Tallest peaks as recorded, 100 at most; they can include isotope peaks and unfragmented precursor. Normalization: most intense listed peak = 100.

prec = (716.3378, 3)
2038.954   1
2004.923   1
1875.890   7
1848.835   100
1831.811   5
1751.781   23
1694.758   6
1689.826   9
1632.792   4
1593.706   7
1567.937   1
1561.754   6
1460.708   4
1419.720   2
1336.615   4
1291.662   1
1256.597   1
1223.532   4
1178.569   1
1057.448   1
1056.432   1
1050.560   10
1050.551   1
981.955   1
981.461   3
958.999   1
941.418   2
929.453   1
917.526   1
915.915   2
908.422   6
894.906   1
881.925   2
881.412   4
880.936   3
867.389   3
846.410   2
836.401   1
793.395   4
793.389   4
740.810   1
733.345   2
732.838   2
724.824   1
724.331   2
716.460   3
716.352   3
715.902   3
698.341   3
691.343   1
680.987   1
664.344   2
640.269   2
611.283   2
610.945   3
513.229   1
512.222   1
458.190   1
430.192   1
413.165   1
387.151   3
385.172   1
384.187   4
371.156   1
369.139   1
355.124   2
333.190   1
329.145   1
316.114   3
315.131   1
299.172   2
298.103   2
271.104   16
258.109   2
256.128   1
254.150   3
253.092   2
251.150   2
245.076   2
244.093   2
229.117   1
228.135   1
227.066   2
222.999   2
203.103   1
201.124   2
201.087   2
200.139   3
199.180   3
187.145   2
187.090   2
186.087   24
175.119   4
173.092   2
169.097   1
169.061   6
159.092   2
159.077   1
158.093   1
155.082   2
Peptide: ANLPGTEQLAEDDEGFRER [confident, 99%]
Modified residues: none; Elemental formula: C89H139N27O35; Neutral mass: 2145.992 Da; Order not shown by the fragments: A1-N2, A10-E11, E14-E18
Peak assignments:
ion	m/z
y16	1848.835
b2	186.087
y15	1751.781
y13	1593.706
y14	1694.758
b2-17	169.061
y7	908.422
y16-17	1831.811
y6	793.395
b8-18	793.389
y10	1223.532
y1	175.119
y11	1336.615
y17^2	981.461
int(AED)	316.114
y15-18^2	867.389
int(NL-28)	200.139
y12^2	732.838
int(ED)	245.076
int(AED-18)	298.103
int(PG)	155.082
int(ED-18)	227.066
y12-17^2	724.331
y12^2 M+1	733.345
b3	299.172
int(AE-28)	173.092
int(EQ)	258.109
b2 M+1	187.090
int(AE)	201.087
y16-18^2	915.915
a2	158.093
int(PGTEQ)	513.229
int(PGTE)	385.172
y8^2	512.222
int(PGT)	256.128
int(GT)	159.077
y17^2 M+1	981.955
int(NL)	228.135

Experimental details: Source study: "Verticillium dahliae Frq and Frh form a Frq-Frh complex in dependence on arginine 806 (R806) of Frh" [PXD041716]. The origin of the sample is Verticillium dahliae JR2. Recorded for this sample: strain: JR2; material: mycelium; medium: simulated xylem medium; time: 2 days; extract: GFP pull-down eluate. Digestion enzyme: trypsin. Which instrument? Q Exactive HF. Multiply charged fragments may be listed at their singly charged m/z, since the data were charge-deconvoluted.